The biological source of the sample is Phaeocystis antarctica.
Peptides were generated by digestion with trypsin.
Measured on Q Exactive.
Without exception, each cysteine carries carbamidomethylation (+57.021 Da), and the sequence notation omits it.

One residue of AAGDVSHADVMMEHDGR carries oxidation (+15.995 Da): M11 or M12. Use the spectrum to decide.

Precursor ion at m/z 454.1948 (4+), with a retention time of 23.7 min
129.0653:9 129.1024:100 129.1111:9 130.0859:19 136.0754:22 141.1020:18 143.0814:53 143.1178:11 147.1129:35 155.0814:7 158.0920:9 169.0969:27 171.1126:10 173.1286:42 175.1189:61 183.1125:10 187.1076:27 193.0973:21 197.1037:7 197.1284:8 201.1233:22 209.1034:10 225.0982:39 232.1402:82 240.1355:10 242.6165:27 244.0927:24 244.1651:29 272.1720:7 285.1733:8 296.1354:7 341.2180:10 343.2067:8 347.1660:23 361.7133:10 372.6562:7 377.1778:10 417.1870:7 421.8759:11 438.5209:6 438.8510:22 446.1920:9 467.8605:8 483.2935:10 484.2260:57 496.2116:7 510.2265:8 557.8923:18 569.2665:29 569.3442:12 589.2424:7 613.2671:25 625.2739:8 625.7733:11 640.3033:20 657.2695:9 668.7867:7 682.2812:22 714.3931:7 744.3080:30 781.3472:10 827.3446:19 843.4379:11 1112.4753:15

The location is M11: AAGDVSHADVM[Oxidation]MEHDGR. With the modification on M11 there is a fit to y6^2+ at 372.6562 and y6 at 744.3080; with it on M12 there is not.

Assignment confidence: very strong, 99%
Explained peaks: 232.14 -> y2; 175.12 -> y1; 484.23 -> y4; 143.08 -> b2; 744.31 -> y6; 242.62 -> y4^2+; 613.27 -> y5; 244.09 -> internal AGD; 347.17 -> y3; 827.34 -> y15-H2O^2+; 1112.48 -> y10-CH4SO; 625.77 -> y11-CH4SO^2+ iso1; 657.27 -> y11^2+; 158.09 -> y1-NH3; 625.27 -> y11-CH4SO^2+; 296.14 -> internal SHA; 372.66 -> y6^2+; 438.52 -> y11^3+